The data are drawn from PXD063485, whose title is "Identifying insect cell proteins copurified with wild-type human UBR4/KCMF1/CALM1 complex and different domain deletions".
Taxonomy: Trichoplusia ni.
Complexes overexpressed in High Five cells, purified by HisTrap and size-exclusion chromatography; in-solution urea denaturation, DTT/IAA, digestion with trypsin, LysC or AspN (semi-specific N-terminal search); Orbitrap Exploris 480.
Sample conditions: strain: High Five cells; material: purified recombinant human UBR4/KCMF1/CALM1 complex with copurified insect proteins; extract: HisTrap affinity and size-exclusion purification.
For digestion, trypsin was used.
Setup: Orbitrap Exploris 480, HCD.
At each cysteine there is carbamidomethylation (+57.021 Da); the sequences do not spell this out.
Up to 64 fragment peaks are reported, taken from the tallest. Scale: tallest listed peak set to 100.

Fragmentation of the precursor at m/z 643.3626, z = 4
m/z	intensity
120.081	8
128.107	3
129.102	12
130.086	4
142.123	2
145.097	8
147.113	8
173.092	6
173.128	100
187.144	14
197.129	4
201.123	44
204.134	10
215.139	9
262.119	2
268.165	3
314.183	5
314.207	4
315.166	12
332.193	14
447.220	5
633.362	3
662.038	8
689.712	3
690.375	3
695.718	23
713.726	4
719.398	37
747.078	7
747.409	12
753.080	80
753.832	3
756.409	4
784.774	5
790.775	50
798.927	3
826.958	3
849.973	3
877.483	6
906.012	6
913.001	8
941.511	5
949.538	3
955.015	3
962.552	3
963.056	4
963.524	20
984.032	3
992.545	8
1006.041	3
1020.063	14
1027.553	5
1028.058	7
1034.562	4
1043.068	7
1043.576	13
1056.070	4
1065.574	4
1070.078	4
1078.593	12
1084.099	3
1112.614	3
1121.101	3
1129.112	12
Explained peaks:
147.11 y1 +K
204.13 y2 +G
332.19 y3 +Q
447.22 y4 +D
992.55 y19(2+)
662.04 y19(3+)
1043.07 y20(2+) +T
695.72 y20(3+)
1078.59 y21(2+) +A
719.40 y21(3+)
1129.11 y22(2+) +T
753.08 y22(3+)
790.78 y23(3+) +I
201.12 b2 +SI
314.21 b3 +I
747.08 b22(3+)
129.10 y1-18
130.09 y1-17
314.18 y3-18
315.17 y3-17
941.51 y8-17
798.93 y15-17(2+)
984.03 y19-17(2+)
1034.56 y20-17(2+)
1070.08 y21-17(2+)
173.13 a2
145.10 int. TA-28
173.09 int. TA
187.14 int. IT-28
197.13 int. IT-18
215.14 int. IT
747.41 b22(3+) M+1
1043.58 y20(2+) M+1
Sequences that fit: {"SIITATSALVRAASAAQRELIDQGK": "90%"}
PTMs: none | Formula: C109H192N34O37 | Theoretical neutral mass: 2569.4188 Da | Error: +1.0 ppm | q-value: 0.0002 | From protein: Talin-1 isoform X1 (LOC113499982, A0A7E5W6Y1) | Order not fixed by the main ion series: S1-I2, S7-I21